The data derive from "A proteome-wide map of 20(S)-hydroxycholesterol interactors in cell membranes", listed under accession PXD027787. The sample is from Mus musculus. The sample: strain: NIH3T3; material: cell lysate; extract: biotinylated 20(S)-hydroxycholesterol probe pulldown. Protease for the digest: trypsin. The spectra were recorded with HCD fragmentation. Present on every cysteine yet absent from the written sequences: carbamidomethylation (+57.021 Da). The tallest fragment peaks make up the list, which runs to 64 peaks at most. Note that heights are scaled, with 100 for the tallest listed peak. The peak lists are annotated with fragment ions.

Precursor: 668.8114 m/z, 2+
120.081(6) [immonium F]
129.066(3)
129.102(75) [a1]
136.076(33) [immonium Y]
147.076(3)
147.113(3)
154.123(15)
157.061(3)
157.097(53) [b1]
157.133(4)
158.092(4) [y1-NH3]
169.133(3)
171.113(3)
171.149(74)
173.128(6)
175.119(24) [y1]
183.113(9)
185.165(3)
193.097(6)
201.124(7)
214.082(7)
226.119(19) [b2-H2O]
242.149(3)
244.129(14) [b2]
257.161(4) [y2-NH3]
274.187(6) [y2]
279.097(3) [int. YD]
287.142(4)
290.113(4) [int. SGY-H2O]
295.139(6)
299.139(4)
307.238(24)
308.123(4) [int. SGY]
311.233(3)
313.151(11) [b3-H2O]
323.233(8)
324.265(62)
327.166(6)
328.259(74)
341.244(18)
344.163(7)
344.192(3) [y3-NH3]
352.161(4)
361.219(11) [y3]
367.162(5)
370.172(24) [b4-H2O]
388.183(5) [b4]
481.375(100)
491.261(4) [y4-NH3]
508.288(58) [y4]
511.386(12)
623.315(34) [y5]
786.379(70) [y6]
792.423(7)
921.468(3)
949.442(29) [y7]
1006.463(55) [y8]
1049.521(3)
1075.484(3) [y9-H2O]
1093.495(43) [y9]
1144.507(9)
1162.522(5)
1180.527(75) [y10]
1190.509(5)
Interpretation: [Carbamyl]-LSSGYYDFSVR (fairly confident, 90%)
Modified residues: carbamylation on the N-terminus
Calculated monoisotopic mass: 1335.6095 Da
Backbone bonds with an ion: 10 of 10
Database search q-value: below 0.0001
Species: Mus musculus
Order taken from the database: none